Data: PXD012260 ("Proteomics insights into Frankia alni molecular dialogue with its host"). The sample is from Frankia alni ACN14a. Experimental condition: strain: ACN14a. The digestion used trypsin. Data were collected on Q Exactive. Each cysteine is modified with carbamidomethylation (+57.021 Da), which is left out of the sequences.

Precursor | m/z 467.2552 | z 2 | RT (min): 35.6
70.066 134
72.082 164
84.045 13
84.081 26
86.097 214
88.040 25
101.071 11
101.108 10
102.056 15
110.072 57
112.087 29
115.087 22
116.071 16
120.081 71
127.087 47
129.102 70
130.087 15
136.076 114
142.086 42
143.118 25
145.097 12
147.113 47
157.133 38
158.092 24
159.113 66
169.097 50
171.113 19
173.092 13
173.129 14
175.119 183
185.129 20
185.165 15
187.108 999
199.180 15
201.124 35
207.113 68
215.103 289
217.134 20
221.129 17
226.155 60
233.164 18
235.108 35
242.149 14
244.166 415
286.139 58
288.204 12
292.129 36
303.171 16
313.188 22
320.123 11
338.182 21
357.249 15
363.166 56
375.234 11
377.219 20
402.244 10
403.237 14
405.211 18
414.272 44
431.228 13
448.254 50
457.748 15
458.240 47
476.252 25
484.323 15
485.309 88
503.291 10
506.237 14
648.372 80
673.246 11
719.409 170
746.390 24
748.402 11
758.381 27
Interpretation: DVAYAGLPK
Confidence: firm, 99%
PTMs: none
Explained intensity: 72%
Bonds covered: 7 of 8
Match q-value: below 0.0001
Protein: Adenylate cyclase (FRAAL6555, Q0RBK6)
Organism: Frankia alni
Measured neutral mass: 932.496 Da
Order not shown by the fragments: D1-V2
Assignments: 70.066 = Imm-P | 72.082 = Imm-V | 84.081 = Imm-K-NH3 | 86.097 = Imm-L/I | 88.040 = a1+ | 101.108 = Imm-K | 129.102 = y1-H2O+ | 130.087 = y1-NH3+ | 136.076 = Imm-Y | 143.118 = int(VA-CO) | 147.113 = y1+ | 171.113 = int(VA) | 187.108 = a2+ | 207.113 = int(AY-CO) | 215.103 = b2+ | 226.155 = y2-H2O+ | 235.108 = int(AY) | 242.149 = int(AGL) | 244.166 = y2+ | 286.139 = b3+ | 292.129 = int(YAG) | 357.249 = y3+ | 363.166 = int(AYAG) | 405.211 = int(VAYA) | 414.272 = y4+ | 485.309 = y5+ | 648.372 = y6+ | 719.409 = y7+